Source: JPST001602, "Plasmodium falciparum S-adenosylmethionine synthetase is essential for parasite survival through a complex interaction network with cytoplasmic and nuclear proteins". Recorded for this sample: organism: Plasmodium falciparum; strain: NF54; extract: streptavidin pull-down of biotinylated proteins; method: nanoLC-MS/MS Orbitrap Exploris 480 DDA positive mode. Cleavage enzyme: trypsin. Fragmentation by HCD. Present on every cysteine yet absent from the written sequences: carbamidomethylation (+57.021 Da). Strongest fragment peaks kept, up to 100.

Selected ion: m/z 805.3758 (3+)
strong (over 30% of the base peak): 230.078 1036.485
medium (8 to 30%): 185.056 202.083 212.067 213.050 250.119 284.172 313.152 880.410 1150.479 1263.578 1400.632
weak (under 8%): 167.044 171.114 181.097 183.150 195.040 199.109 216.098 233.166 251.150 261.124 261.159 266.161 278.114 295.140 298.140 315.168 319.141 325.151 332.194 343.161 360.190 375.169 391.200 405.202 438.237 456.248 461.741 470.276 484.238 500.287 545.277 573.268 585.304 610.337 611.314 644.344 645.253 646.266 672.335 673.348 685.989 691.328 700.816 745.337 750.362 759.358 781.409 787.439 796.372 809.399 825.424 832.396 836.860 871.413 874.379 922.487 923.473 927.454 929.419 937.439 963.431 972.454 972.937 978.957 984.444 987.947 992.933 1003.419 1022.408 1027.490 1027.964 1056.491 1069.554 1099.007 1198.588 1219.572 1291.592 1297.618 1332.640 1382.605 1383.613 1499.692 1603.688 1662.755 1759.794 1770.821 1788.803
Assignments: 284.172 is y2, 470.276 is y4, 585.304 is y5, 745.337 is y6, 874.379 is y7, 1003.419 is y8, 1150.479 is y9, 1263.578 is y10, 1400.632 is y11, 700.816 is y11++, 1499.692 is y12, 750.362 is y12++, 1662.755 is y13, 1759.794 is y14, 880.410 is y14++, 937.439 is y15++, 987.947 is y16++, 1036.485 is y17++, 691.328 is y17+++, 230.078 is b2, 343.161 is b3, 972.937 is b16++, 266.161 is y2-H2O, 1382.605 is y11-H2O, 1383.613 is y11-NH3, 871.413 is y14-H2O++, 978.957 is y16-H2O++, 1027.490 is y17-H2O++, 1027.964 is y17-NH3++, 212.067 is b2-H2O, 213.050 is b2-NH3, 325.151 is b3-H2O, 202.083 is a2, 315.168 is a3, 171.114 is int(PT-CO), 181.097 is int(PT-H2O), 199.109 is int(PT), 216.098 is int(TN), 233.166 is int(LF-CO), 251.150 is int(HL), 261.124 is int(PY), 261.159 is int(LF), 295.140 is int(PTN-H2O), 313.152 is int(PTN), 375.169 is int(NPY), 573.268 is int(PTNPY), 610.337 is int(PYVHL), 672.335 is int(PTNPYV)
Call: DNLPTNPYVHLFEECDSVHK
Estimated confidence: 99%
Molecular formula: C106H156N28O35S
Calculated monoisotopic mass: 2413.1009 Da
Explained intensity: 72%